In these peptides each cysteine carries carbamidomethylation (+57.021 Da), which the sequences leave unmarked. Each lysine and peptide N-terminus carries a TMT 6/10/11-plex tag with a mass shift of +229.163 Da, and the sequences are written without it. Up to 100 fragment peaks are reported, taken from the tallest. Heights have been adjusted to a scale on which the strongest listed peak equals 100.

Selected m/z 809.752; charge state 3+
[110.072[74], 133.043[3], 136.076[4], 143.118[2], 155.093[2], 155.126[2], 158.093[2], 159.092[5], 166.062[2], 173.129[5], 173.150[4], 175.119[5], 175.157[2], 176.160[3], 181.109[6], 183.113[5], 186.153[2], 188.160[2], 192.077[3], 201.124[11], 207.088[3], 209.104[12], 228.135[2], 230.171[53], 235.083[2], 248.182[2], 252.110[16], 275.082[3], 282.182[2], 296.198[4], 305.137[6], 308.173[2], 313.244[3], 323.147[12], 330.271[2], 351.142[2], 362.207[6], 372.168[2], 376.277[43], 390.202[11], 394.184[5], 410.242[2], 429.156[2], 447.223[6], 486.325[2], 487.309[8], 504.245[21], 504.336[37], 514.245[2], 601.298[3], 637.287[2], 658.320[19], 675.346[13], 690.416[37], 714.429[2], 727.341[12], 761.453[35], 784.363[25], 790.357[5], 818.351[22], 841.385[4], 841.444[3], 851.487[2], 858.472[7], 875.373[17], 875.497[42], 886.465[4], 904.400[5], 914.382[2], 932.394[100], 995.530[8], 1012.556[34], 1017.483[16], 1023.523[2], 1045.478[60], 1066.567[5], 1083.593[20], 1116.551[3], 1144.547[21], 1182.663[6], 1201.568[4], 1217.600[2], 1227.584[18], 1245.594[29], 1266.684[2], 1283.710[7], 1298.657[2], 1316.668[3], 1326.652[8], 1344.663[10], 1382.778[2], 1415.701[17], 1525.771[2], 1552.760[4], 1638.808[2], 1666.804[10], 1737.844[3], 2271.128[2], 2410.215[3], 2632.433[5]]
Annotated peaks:
mz,ion
376.277,y1
504.336,y2
690.416,y3
761.453,y4
875.497,y5
1012.556,y6
1083.593,y7
1182.663,y8
1283.710,y9
1382.778,y10
390.202,b1
447.223,b2
504.245,b3
601.298,b4
658.320,b5
818.351,b6
875.373,b7
932.394,b8
1045.478,b9
1144.547,b10
1245.594,b11
1344.663,b12
1415.701,b13
1552.760,b14
1666.804,b15
1737.844,b16
486.325,y2-H2O
487.309,y2-NH3
858.472,y5-NH3
995.530,y6-NH3
1066.567,y7-NH3
1266.684,y9-NH3
914.382,b8-H2O
1227.584,b11-H2O
1326.652,b12-H2O
1017.483,b18-H2O^2
362.207,a1
790.357,a6
904.400,a8
1116.551,a10
1217.600,a11
1316.668,a12
1638.808,a15
173.129,int(VT-CO)
181.109,int(AH-CO)
183.113,int(VT-H2O)
201.124,int(VT)
209.104,int(AH)
228.135,int(GGL)
252.110,int(HN)
275.082,int(GCG)
308.173,int(VAH)
323.147,int(AHN)
372.168,int(NAW)
394.184,int(AHNA)
429.156,int(PGCGG)
110.072,immonium H
133.043,immonium C(cam)
159.092,immonium W
230.171,cleaved tag
Match: CGGPGCGGLVTVAHNAWQK (almost certain)
Mods: only the fixed ones
Theoretical neutral mass: 2426.2353 Da
Explained intensity: 86%
From protein: Laminin subunit beta-1 (LAMB1, P07942)
Residues: 1425-1443

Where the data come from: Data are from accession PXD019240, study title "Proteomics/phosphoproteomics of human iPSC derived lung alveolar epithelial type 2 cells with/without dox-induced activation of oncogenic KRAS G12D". The origin of the sample is Homo sapiens. Sample conditions: strain: iPSC line with NKX2-1 GFP and SFTPC tdTomato reporters; material: iPSC-derived alveolar epithelial type 2 cells; genotype: doxycycline-inducible KRAS G12D in AAVS1; extract: whole proteome; tmt mix: doxycycline vs vehicle. The peptides come from proteins digested with trypsin. Mass spectrometer: Q Exactive HF-X. The peak lists were processed by MaxQuant, which moves fragments of known charge to their 1+ m/z.